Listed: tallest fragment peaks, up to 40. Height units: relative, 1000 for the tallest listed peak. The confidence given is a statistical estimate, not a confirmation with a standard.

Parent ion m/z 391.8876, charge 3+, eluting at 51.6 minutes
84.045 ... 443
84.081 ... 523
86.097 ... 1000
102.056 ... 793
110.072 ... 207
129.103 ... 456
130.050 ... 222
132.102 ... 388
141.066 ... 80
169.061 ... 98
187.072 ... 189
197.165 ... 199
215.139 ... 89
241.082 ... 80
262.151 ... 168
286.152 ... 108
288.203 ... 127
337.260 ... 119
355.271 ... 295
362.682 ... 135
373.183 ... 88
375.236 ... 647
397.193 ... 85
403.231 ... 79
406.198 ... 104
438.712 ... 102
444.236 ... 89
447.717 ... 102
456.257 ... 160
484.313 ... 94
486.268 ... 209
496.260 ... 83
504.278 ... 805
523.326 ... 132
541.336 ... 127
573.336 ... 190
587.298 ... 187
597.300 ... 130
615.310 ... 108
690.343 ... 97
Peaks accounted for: 84.045 [imm E-H2O], 84.081 [imm K-NH3], 86.097 [imm L/I], 102.056 [imm E], 132.102 [y1], 169.061 [internal EG-H2O], 187.072 [internal EG], 288.203 [y2], 337.260 [b3-H2O], 355.271 [b3], 373.183 [internal ESR], 375.236 [y3], 484.313 [b4], 486.268 [y4-H2O], 504.278 [y4], 523.326 [b5-H2O], 541.336 [b5], 615.310 [y5-H2O], 690.343 [y6]
Proposed peptides:
- KLLEGEESRI (about even)
- KLLEGEESRL (less likely)
Neutral mass: 1172.641 Da

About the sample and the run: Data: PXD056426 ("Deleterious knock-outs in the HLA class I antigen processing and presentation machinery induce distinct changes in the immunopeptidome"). The sample material stems from Homo sapiens. Sample details: strain: HAP1; material: cultured cells; extract: HLA class I immunopeptides (W6/32 immunoprecipitation). No enzymatic digestion preceded the measurement of these peptides. The instrument in this experiment was Q Exactive HF; ions were fragmented by HCD.